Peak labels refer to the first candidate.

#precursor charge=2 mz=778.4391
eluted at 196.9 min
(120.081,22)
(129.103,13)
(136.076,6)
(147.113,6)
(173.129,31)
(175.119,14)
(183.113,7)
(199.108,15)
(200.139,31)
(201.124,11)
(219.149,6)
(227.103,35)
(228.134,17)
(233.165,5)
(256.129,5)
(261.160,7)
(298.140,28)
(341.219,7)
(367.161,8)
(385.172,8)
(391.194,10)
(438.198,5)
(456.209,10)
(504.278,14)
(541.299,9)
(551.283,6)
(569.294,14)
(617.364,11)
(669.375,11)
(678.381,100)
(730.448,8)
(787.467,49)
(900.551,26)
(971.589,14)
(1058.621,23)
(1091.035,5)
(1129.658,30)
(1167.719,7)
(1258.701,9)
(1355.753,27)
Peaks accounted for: y1 (175.119), y3 (391.194), y4 (504.278), y5 (617.364), y6 (730.448), y7 (787.467), y8 (900.551), y9 (971.589), y10 (1058.621), y11 (1129.658), y12 (1258.701), y13 (1355.753), y13^2 (678.381), b2 (201.124), y13-H2O^2 (669.375), b2-H2O (183.113), a2 (173.129), internal PE-CO (199.108), internal PE (227.103), internal PEA (298.140), internal PEAS (385.172), internal PEASA (456.209), internal PEASAL (569.294)
Ranking: {"TVPEASALGLILTDR": "secure"}
Elemental formula: C68H118N18O23; Theoretical neutral mass: 1554.8617 Da; Bond coverage: 12 of 14; Source protein: PAN2-PAN3 deadenylation complex catalytic subunit PAN2 (PAN2, A1Z7K9); Taxon: Drosophila melanogaster; Stretches of unproven order: T1-V2, T13-D14

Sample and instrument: The sample analysed here came from Drosophila melanogaster. Recorded for this sample: strain: S2R+; material: cells; genotype: control knockdown (lacZ dsRNA). Digested with trypsin. Mass spectrometer: Q Exactive Plus. Fragmentation method: HCD.